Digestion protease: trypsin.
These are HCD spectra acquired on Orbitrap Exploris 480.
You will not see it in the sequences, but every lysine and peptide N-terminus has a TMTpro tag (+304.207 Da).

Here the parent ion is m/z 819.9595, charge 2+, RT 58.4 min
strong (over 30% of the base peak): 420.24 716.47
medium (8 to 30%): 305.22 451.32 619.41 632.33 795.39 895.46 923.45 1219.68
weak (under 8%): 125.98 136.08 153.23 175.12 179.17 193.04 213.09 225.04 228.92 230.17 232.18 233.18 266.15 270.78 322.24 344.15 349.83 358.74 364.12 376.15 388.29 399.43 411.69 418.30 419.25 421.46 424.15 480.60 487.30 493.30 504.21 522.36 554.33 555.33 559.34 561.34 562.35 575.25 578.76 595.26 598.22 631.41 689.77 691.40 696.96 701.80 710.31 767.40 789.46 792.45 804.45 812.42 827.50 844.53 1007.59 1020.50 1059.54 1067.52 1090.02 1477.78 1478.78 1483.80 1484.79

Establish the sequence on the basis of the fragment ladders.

With a charge of 2+, the precursor at m/z 819.9595 amounts to 1637.904 Da as a neutral molecule.

Series: y; read from: C-terminus; start: water plus a proton (19.018):
y1 451.32: +432.30 = K(+304.21)
y2 522.36: +71.04 = A
y3 619.41: +97.05 = P
y4 716.47: +97.06 = P
y5 844.53: +128.06 = Q
y6 1007.59: +163.06 = Y
y8 1219.68: +212.09 = a gap that fits D + P (order open)
The last y ion falls 419.23 short of MH+, which corresponds to D with the terminal +304.21

b ions: N-terminus first, starting mass one proton (1.007):
b1 420.24: +419.23 = D with the terminal +304.21
b3 632.33: +212.09 = a gap that fits D + P (order open)
b4 795.39: +163.06 = Y
b5 923.45: +128.06 = Q
b6 1020.50: +97.05 = P
Gap from the last b ion to MH+ - H2O: 600.40 = residues left unassigned

Putting the steps together: D<gap 212.09>YQPPAK. This is not a full sequence.

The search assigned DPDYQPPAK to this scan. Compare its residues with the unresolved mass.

212.09 Da is PD, whose residues add up to 212.080.
The peptide's calculated mass is 1637.891 Da.

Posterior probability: 0.99
Marked peaks: Y immonium 136.08; int. PD 213.09; int. PPA 266.15; tag ion 305.22; y4 2+ 358.74; int. PDY 376.15; b1 420.24; y1 451.32; int. PDYQ 504.21; y2 522.36; y3 619.41; b3 632.33; y4 716.47; a4 767.40; b4 795.39; y5-NH3 827.50; y5 844.53; a5 895.46; b5 923.45; y6 1007.59; b6 1020.50; y8 1219.68